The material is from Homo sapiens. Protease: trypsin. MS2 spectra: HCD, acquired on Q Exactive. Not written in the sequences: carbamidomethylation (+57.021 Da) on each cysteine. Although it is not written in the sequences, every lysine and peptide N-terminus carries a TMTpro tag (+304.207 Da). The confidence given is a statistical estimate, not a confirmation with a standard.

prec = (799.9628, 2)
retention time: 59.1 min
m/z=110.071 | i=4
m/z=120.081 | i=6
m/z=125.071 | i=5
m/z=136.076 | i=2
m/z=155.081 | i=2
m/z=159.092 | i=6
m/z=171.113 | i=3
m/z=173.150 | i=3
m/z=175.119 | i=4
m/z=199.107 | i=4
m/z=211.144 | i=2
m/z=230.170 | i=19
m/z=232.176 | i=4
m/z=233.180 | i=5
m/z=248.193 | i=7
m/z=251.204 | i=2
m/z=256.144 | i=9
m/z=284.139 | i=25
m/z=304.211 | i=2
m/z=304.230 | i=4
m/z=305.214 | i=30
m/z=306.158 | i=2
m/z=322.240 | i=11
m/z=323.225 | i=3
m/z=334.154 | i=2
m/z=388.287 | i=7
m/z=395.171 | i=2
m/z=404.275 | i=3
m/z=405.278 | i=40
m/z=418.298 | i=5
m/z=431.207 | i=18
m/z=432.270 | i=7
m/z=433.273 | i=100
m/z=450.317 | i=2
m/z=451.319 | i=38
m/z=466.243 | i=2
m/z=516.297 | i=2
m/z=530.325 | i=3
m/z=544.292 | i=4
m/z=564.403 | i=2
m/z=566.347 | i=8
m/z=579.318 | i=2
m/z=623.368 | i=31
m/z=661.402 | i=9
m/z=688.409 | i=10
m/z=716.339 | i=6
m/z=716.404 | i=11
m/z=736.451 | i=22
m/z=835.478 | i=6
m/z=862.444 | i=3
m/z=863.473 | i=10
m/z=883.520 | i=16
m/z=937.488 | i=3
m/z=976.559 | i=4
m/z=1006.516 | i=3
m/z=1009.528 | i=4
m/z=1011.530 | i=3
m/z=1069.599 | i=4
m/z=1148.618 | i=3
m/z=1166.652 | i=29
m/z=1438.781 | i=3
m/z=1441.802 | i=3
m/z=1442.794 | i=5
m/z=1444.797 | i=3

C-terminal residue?
K, lysine.

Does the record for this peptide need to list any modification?
Negative.

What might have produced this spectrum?
QPWFLGDK, probability 99%

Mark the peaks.
y1 at 451.319, y2 at 566.347, y3 at 623.368, y4 at 736.451, y5 at 883.520, y6 at 1069.599, y7 at 1166.652, b1 at 433.273, b2 at 530.325, b3 at 716.404, b4 at 863.473, b5 at 976.559, a1 at 405.278, a3 at 688.409, a4 at 835.478, internal-LG at 171.113, internal-PW-CO at 256.144, internal-PW at 284.139, internal-WF-CO at 306.158, internal-WF at 334.154, internal-PWF at 431.207, internal-PWFL at 544.292, internal-PWFLGD at 716.339, F immonium at 120.081, W immonium at 159.092, intact tag at 305.214

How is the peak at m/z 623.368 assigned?
That peak, m/z 623.368, is y3: the last 3 residues (GDK), charge 1+.

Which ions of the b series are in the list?
b1, b2, b3, b4 and b5.

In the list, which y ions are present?
y1, y2, y3, y4, y5, y6 and y7.

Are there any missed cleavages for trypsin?
The peptide contains none.